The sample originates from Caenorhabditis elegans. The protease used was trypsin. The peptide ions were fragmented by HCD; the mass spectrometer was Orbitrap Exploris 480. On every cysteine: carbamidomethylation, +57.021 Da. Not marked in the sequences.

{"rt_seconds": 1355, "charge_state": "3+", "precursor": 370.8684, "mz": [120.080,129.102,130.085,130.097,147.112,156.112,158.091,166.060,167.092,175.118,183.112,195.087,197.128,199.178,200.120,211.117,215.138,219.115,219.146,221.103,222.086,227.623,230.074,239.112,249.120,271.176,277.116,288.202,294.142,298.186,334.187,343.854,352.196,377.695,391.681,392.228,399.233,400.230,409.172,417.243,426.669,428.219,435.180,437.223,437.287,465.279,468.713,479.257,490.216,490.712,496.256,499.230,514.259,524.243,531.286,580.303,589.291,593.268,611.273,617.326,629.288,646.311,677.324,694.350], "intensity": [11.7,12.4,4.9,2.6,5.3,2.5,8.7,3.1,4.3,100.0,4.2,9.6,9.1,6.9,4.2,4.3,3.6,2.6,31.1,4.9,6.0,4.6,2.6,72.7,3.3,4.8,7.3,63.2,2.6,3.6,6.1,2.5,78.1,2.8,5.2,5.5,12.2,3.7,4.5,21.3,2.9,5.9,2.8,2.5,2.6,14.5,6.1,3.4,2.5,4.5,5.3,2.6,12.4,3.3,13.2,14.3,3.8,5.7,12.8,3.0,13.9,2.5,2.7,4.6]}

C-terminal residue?
R, that is, arginine.

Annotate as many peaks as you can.
y1 = 175.118; y2 = 288.202; y3 = 417.243; y4 = 531.286; y5 = 646.311; b2 = 239.112; b3 = 352.196; b4 = 465.279; b5 = 580.303; b6 = 694.350; y1-17 = 158.091; y2-17 = 271.176; y3-18 = 399.233; y3-18^2 = 200.120; y4-17 = 514.259; y5-17 = 629.288; b2-18 = 221.103; b3-18 = 334.187; b6-17 = 677.324; a2 = 211.117; a4 = 437.287; internal DN = 230.074; internal HLLD = 479.257

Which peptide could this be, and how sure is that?
THLLDNEIR
Probability correct: 0.99

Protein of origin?
26S protease regulatory subunit 6A (rpt-5, O76371), residues 38 to 46.

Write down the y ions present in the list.
y1, y2, y3, y4 and y5.

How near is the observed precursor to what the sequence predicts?
The theoretical value, m/z 370.8683, yields a relative error of +0.4 ppm.

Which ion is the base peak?
It is y1 at m/z 175.118: the last residue (R), charge 1+.